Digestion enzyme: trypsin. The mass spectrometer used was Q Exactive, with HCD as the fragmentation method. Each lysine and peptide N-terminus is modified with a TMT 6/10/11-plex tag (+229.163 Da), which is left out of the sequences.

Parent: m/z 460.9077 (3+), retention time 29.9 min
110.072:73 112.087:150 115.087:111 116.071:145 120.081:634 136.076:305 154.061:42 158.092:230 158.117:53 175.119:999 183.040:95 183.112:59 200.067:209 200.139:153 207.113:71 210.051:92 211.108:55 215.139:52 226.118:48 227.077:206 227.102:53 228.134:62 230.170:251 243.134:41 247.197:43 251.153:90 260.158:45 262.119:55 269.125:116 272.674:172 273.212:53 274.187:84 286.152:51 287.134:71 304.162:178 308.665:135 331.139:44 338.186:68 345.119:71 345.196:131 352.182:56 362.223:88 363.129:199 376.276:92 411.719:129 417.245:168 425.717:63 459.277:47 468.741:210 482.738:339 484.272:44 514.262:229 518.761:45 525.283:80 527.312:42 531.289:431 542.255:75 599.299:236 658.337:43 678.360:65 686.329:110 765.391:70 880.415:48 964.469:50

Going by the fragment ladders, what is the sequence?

Neutral mass 1379.701 Da (precursor m/z 460.9077, 3+).

y ions read from the C-terminal end; the starting point is water plus a proton (19.018):
y1 175.119: +156.101 = R
y2 304.162: +129.043 = E
y3 417.245: +113.083 = L/I
y4 531.289: +114.044 = N
y5 678.360: +147.071 = F
y6 765.391: +87.031 = S
y7 880.415: +115.024 = D
Remaining mass between the last y ion and MH+: 500.29 = tentatively D + R, after taking off the terminal +229.16, order unknown

b ions: N-terminus first, starting mass one proton (1.007):
b1 345.196: +344.189 = D with the terminal +229.16
b 964.469: +619.273 = an unread stretch
MH+ - H2O - last b ion: 398.23 = an unread stretch

Across the two ladders, b 345.196 to the complement of y 880.415: 156.10 = R

Assigned peptide DRDSFNLER, theoretical mass 1379.700 Da. These steps cannot tell L from I.

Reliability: high
Matched peaks:
| m/z | ion |
|---|---|
| 175.119 | y1 |
| 120.081 | imm(F) |
| 531.289 | y4 |
| 482.738 | b6++ |
| 230.170 | cleaved tag |
| 599.299 | b3-NH3 |
| 158.092 | y1-NH3 |
| 514.262 | y4-NH3 |
| 304.162 | y2 |
| 417.245 | y3 |
| 200.139 | NL-CO internal |
| 112.087 | imm(R-NH3) |
| 308.665 | b3++ |
| 345.196 | b1 |
| 686.329 | b4-NH3 |
| 251.153 | b2++ |
| 287.134 | y2-NH3 |
| 765.391 | y6 |
| 678.360 | y5 |
| 425.717 | b5++ |
| 228.134 | NL internal |
| 352.182 | b4++ |
| 262.119 | FN internal |
| 215.139 | LE-CO internal |
| 286.152 | y2-H2O |
| 964.469 | b6 |
| 880.415 | y7 |
| 518.761 | y8++ |
| 484.272 | b2-NH3 |
| 243.134 | LE internal |